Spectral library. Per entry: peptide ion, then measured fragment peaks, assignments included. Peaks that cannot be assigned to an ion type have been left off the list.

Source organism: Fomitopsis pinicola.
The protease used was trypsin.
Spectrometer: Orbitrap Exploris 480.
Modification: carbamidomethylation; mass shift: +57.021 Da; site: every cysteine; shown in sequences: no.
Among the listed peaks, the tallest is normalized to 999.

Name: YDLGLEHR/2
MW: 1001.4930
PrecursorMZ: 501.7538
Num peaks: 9
136.076 999 imm Y
175.119 424 y1
251.104 138 a2
279.098 277 b2
312.181 168 y2
362.706 128 y6^2
611.329 425 y5
724.413 288 y6
839.439 250 y7
ID confidence: 0.98

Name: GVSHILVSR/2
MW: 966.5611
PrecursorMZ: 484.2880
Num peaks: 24
129.102 803 a2
157.097 263 b2
175.119 322 y1
197.103 186 int. SH-CO
207.089 52 int. SH-H2O
223.156 133 int. HI-CO
225.099 396 int. SH
245.125 113 y2-NH3
251.151 63 int. HI
262.151 105 y2
338.184 118 int. SHI
353.194 183 a4
361.220 204 y3
362.728 422 y6^2
363.178 65 b4-H2O
381.188 201 b4
406.244 333 y7^2
466.275 82 a5
474.304 883 y4
494.274 68 b5
587.389 999 y5
724.446 232 y6
794.458 58 y7-NH3
811.479 405 y7
ID confidence: 0.99

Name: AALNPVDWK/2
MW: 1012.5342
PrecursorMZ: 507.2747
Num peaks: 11
129.103 628 y1-H2O
130.086 250 y1-NH3
143.081 262 b2
147.113 263 y1
256.166 163 b3
333.192 433 y2
448.222 289 y3
547.290 109 y4
644.338 999 y5
758.385 210 y6
871.484 112 y7
ID confidence: 0.99

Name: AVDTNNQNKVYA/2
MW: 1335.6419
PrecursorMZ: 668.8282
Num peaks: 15
136.076 999 imm Y
143.118 872 a2
171.113 323 b2
217.082 57 int. DT
243.145 69 int. NK
253.118 390 y2
286.139 137 b3
387.186 66 b4
480.275 59 y4
840.352 56 b8-NH3
857.385 52 b8
968.447 78 b9-NH3
985.458 65 b9
1066.522 101 b10-H2O
1084.531 197 b10
ID confidence: 0.99